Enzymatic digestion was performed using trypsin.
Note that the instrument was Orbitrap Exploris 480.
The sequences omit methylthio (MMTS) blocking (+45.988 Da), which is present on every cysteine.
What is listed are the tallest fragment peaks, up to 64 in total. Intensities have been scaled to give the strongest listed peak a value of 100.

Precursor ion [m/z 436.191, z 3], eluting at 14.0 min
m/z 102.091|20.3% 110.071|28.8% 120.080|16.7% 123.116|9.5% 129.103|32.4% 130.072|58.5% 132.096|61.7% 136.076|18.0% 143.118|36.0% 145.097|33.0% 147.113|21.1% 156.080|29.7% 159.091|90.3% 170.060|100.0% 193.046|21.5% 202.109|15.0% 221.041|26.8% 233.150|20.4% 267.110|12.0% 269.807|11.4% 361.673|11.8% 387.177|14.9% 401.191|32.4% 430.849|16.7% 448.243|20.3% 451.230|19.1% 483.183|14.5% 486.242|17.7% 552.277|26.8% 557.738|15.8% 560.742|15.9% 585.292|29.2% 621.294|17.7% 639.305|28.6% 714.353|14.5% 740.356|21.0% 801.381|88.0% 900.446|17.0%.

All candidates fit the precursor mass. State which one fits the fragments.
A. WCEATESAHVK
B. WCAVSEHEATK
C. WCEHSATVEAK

B, peptide WCAVSEHEATK. Series b and y, matched ions: 3 for A, 9 for B and 3 for C.

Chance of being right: 99%
Explained peaks: imm. H = 110.071, y1-18 = 129.103, y1 = 147.113, imm. W = 159.091, y7^2 = 401.191, y4 = 448.243, int SEHE = 483.183, y9^2 = 486.242, y10^2 = 560.742, y5 = 585.292, y6 = 714.353, y7 = 801.381, y8 = 900.446